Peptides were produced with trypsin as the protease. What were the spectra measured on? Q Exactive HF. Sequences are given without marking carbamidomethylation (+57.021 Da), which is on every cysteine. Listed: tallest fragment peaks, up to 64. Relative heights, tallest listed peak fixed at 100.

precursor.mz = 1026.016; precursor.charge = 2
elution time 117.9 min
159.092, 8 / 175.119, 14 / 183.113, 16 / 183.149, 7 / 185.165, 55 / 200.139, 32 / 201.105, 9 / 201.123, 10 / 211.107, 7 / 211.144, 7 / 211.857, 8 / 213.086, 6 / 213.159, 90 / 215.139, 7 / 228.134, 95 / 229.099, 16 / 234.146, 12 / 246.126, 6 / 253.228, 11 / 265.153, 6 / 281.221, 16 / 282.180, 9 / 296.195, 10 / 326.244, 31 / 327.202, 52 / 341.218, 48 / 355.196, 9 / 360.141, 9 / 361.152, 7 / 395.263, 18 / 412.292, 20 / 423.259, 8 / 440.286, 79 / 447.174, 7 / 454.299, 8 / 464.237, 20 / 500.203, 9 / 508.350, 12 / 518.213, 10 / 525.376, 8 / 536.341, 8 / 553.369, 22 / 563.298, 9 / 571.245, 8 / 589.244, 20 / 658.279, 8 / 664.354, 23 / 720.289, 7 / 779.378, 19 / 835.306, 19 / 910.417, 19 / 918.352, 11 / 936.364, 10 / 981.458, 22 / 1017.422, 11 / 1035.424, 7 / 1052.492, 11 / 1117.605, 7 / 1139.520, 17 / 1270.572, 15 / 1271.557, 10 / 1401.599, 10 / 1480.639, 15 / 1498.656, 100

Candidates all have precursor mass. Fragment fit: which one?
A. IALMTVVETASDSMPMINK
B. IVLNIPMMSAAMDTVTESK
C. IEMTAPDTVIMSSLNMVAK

IVLNIPMMSAAMDTVTESK (B). Matches (b and y ions) = 0 for A, 16 for B and 0 for C.

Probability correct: 0.99
Peak identities: int TV-H2O at 183.113; int IP-CO at 183.149; a2 at 185.165; int LN-CO at 200.139; int PM-CO at 201.105; int TV at 201.123; int IP at 211.144; b2 at 213.159; int LN at 228.134; int PM at 229.099; y2 at 234.146; b3 at 326.244; int VLN at 327.202; int LNI at 341.218; int PMM at 360.141; int MSAA at 361.152; a4 at 412.292; b4-NH3 at 423.259; b4 at 440.286; int PMMS at 447.174; y4 at 464.237; int PMMSA at 518.213; a5 at 525.376; b5-NH3 at 536.341; b5 at 553.369; y5 at 563.298; int PMMSAA at 589.244; y6 at 664.354; y7 at 779.378; y8 at 910.417; y9 at 981.458; y10 at 1052.492; y11 at 1139.520; y12 at 1270.572; y13 at 1401.599; y14-H2O at 1480.639; y14 at 1498.656